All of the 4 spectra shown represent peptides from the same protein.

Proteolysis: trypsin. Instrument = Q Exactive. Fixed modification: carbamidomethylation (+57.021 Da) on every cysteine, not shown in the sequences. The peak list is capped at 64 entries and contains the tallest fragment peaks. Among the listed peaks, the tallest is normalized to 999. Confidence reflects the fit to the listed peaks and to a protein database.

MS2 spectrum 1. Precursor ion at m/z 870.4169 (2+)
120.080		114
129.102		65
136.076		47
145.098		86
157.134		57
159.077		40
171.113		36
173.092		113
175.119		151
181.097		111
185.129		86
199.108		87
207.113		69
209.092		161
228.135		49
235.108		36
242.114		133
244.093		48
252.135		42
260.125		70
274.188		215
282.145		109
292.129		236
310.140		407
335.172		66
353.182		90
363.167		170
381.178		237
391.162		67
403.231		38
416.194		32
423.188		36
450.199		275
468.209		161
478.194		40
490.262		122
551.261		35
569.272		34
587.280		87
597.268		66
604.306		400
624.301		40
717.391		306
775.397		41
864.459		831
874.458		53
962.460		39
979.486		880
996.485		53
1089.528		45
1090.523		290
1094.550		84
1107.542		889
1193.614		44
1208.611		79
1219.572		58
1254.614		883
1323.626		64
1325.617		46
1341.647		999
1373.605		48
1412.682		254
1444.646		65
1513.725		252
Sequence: EPTASFQDFINSEVR
Conf.: confident
Other possibilities: none found
Ion assignments: {"y1": 175.119, "y2": 274.188, "y3": 403.231, "y4": 490.262, "y5": 604.306, "y6": 717.391, "y7": 864.459, "y8": 979.486, "y9": 1107.542, "y10": 1254.614, "y11": 1341.647, "y12": 1412.682, "y13": 1513.725, "y5-NH3": 587.280, "y8-NH3": 962.460, "y9-H2O": 1089.528, "y9-NH3": 1090.523, "y11-H2O": 1323.626, "b2-H2O": 209.092, "b3-H2O": 310.140, "b4-H2O": 381.178, "b5-H2O": 468.209, "a2": 199.108, "int(TA-CO)": 145.098, "int(AS)": 159.077, "int(TA)": 173.092, "int(SF-CO)": 207.113, "int(IN)": 228.135, "int(SF)": 235.108, "int(TAS-H2O)": 242.114, "int(QD)": 244.093, "int(TAS)": 260.125, "int(SFQ)": 363.167, "int(FQD)": 391.162, "int(SFQD)": 478.194, "F immonium": 120.080}

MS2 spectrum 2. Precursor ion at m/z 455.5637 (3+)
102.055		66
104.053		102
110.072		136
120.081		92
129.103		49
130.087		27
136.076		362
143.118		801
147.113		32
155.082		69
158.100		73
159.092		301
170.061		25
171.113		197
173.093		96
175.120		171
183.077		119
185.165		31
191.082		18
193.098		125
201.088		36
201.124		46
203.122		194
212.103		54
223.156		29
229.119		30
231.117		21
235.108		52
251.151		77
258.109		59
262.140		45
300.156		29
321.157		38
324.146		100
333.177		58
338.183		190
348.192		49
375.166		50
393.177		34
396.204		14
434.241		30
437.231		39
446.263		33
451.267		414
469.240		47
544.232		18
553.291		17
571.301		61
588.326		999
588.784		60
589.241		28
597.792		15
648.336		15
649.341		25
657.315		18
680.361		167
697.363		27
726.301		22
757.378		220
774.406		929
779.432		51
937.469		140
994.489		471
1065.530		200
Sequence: AVEAGYWHLYR
Conf.: confident
Other possibilities: none found
Ion assignments: {"y1": 175.120, "y2": 338.183, "y3": 451.267, "y4": 588.326, "y5": 774.406, "y6": 937.469, "y6++": 469.240, "y7": 994.489, "y8": 1065.530, "y9++": 597.792, "b2": 171.113, "b3": 300.156, "y2-NH3": 321.157, "y3-NH3": 434.241, "y4-NH3": 571.301, "y5-NH3": 757.378, "y9-H2O++": 588.784, "a2": 143.118, "int(EA-CO)": 173.093, "int(EA-H2O)": 183.077, "int(EA)": 201.088, "int(VE-CO)": 201.124, "int(HL-CO)": 223.156, "int(VE)": 229.119, "int(HL)": 251.151, "int(EAG)": 258.109, "int(WH)": 324.146, "int(WHL)": 437.231, "int(GYWH)": 544.232, "E immonium": 102.055, "H immonium": 110.072, "Y immonium": 136.076, "W immonium": 159.092}
Apparently also in the isolation window: MVSFLADK (2+), giving y1 147.113, b2 231.117, y2 262.140, y3 333.177, y4 446.263, b6 649.341, y6 680.361, y7 779.432

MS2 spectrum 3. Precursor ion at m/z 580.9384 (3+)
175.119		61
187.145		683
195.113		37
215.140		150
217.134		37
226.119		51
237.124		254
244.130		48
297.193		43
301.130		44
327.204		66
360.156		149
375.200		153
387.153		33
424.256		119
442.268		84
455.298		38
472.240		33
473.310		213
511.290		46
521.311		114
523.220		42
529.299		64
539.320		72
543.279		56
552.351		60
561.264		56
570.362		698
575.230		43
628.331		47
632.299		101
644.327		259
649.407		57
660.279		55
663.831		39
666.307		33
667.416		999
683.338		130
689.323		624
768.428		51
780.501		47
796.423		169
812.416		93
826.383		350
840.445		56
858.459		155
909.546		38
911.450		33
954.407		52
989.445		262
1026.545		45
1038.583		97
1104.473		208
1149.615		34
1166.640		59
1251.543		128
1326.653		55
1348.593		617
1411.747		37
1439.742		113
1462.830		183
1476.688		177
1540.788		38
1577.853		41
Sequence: TYKPFDYHGAADAER
Conf.: confident
Other possibilities: none found
Ion assignments: {"y1": 175.119, "y3": 375.200, "y5": 561.264, "y6": 632.299, "y7": 689.323, "y8": 826.383, "y9": 989.445, "y10": 1104.473, "y11": 1251.543, "y12": 1348.593, "y13": 1476.688, "a2": 237.124, "int(PFD)": 360.156, "int(ADAE)": 387.153, "int(PFDY)": 523.220, "int(PFDYH)": 660.279}

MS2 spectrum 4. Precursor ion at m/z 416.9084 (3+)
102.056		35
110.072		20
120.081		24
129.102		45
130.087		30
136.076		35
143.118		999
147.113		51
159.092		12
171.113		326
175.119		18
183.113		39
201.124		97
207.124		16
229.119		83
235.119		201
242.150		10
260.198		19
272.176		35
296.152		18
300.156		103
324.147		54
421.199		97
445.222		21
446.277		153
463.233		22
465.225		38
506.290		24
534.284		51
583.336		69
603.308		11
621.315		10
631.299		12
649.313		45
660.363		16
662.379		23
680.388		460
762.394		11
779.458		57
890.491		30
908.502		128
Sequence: GIAVEVPHWIK
Conf.: confident
Other possibilities: none found
Ion assignments: {"y1": 147.113, "y2": 260.198, "y3": 446.277, "y4": 583.336, "y5": 680.388, "y6": 779.458, "y7": 908.502, "b2": 171.113, "b3": 242.150, "y1-H2O": 129.102, "y1-NH3": 130.087, "y7-H2O": 890.491, "a2": 143.118, "int(VE-CO)": 201.124, "int(PH-CO)": 207.124, "int(VE)": 229.119, "int(PH)": 235.119, "int(HW-CO)": 296.152, "int(AVE)": 300.156, "int(HW)": 324.147, "int(PHW)": 421.199, "int(EVPH)": 463.233, "int(PHWI)": 534.284, "E immonium": 102.056, "H immonium": 110.072, "W immonium": 159.092}

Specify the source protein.
Pyruvate:ferredoxin (Flavodoxin) oxidoreductase (nifJ, A0AAE6IUL6, Treponema phagedenis).

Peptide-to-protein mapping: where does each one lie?
TYKPFDYHGAADAER (257-271), GIAVEVPHWIK (676-686), AVEAGYWHLYR (1123-1133), EPTASFQDFINSEVR (1152-1166).

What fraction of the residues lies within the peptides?
The protein has 1202 residues and they cover 52 of them (4%).